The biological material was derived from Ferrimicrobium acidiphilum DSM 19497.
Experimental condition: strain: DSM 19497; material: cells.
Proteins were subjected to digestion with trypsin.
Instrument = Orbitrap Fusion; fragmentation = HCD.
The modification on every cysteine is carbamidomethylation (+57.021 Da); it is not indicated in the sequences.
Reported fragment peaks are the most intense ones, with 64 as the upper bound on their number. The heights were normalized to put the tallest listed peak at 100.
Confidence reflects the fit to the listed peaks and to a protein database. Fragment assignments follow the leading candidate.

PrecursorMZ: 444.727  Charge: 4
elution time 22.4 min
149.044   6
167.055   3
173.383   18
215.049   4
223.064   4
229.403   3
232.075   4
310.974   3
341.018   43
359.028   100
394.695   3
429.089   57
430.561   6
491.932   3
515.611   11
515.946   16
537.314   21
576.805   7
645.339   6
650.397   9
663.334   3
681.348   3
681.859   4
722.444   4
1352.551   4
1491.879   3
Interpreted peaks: 232.075 -> b2, 430.561 -> y12^3, 491.932 -> y14^3, 515.611 -> y15^3, 515.946 -> y15^3+i, 537.314 -> y4, 576.805 -> y11^2, 645.339 -> y12^2, 650.397 -> y5
Candidate: ACALAHGEGSTALSFKR 0.90
Modifications: only the fixed ones
Bond coverage: 6 of 16
Taxon: Ferrimicrobium acidiphilum
Measured neutral mass: 1774.879 Da